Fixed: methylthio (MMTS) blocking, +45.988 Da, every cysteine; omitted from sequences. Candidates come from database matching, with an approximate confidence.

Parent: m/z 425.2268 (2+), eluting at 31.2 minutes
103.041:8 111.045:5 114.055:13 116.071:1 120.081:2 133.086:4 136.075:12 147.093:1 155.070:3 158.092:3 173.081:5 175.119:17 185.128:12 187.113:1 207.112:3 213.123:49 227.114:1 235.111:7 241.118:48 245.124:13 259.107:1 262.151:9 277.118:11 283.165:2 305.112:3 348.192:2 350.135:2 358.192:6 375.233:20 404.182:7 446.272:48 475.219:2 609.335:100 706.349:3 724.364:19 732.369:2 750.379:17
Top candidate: [Delta:H(2)C(2)]-VDYAISR
How sure: 85%
Could also be: another sequence or form (confidence 15%)
Mods: an acetaldehyde adduct on the N-terminus
Theoretical neutral mass: 848.4392 Da
Matched intensity: 79%
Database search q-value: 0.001
Residues the ladder does not order: none
Interpreted peaks:
* 136.075 = Y immonium
* 158.092 = y1-NH3
* 175.119 = y1
* 185.128 = internal AI
* 213.123 = a2
* 241.118 = b2
* 245.124 = y2-NH3
* 262.151 = y2
* 348.192 = internal YAI
* 350.135 = internal DYA
* 375.233 = y3
* 404.182 = b3
* 446.272 = y4
* 475.219 = b4
* 609.335 = y5
* 706.349 = y6-H2O
* 724.364 = y6

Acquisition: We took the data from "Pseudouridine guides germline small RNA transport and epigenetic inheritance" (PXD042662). The sample under study is from Arabidopsis thaliana. Recorded for this sample: extract: anti-GFP immunoprecipitation. Proteins were digested with trypsin. Data were collected on Orbitrap Exploris 480.